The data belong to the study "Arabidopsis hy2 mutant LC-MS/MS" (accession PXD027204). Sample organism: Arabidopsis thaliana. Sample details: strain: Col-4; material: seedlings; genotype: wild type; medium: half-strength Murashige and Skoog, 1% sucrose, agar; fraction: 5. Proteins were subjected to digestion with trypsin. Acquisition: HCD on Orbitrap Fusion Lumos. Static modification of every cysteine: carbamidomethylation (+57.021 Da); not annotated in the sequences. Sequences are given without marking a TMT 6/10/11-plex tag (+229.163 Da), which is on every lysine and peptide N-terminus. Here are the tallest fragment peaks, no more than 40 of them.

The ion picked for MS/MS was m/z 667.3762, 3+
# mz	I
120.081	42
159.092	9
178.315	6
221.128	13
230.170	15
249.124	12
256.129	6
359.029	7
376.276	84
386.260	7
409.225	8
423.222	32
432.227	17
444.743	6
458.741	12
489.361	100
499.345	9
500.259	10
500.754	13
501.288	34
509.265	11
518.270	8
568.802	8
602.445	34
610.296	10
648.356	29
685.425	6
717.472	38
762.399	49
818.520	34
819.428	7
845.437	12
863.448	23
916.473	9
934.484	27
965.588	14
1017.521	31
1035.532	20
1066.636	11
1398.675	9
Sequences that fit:
  GVDFNTATFTDILK: almost certain
Formula: C86[13C]8H148N18[15N]2O27
Monoisotopic mass: 1999.1032 Da
Share of listed intensity explained: 78%
Bond coverage: 12 of 13
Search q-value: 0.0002
Neutral mass: 1999.107 Da
Peak assignments: [(376.276, "y1+"), (489.361, "y2+"), (602.445, "y3+"), (717.472, "y4+"), (818.520, "y5+"), (965.588, "y6+"), (1066.636, "y7+"), (386.260, "b2+"), (501.288, "b3+"), (648.356, "b4+"), (762.399, "b5+"), (863.448, "b6+"), (934.484, "b7+"), (1035.532, "b8+"), (1398.675, "b11+"), (845.437, "b6-H2O+"), (916.473, "b7-H2O+"), (1017.521, "b8-H2O+"), (221.128, "int(TF-CO)"), (249.124, "int(TF)"), (120.081, "imm. F"), (230.170, "cleaved tag")]